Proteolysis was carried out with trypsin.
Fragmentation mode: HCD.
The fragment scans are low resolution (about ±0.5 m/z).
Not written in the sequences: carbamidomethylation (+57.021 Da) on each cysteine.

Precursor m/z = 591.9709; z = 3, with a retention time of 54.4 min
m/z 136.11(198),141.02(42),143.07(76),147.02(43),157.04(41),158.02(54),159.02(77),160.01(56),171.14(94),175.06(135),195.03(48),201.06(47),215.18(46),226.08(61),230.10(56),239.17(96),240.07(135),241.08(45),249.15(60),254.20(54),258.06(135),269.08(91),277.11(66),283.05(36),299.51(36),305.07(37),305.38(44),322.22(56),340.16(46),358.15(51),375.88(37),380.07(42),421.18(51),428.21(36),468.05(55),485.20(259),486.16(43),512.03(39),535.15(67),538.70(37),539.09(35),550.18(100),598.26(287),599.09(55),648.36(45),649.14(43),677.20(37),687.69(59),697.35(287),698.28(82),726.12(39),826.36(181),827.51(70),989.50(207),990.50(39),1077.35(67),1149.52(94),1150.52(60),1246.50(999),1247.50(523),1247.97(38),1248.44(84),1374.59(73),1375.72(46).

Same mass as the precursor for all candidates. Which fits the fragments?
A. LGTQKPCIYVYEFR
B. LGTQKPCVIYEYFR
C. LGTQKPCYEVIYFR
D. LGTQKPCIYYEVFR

(C)
Matched b and y ions: 9 for A, 9 for B, 15 for C and 11 for D.

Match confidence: confident
Marked peaks:
136.11	immonium Y
143.07	a2+
157.04	y1-H2O+
158.02	y1-NH3+
171.14	b2+
175.06	y1+
305.07	y2-NH3+
322.22	y2+
485.20	y3+
598.26	y4+
599.09	y4+ 13C
687.69	y10++
697.35	y5+
698.28	y5+ 13C
826.36	y6+
827.51	y6+ 13C
989.50	y7+
990.50	y7+ 13C
1077.35	b9+
1149.52	y8+
1150.52	y8+ 13C
1246.50	y9+
1247.50	y9+ 13C
1374.59	y10+
1375.72	y10+ 13C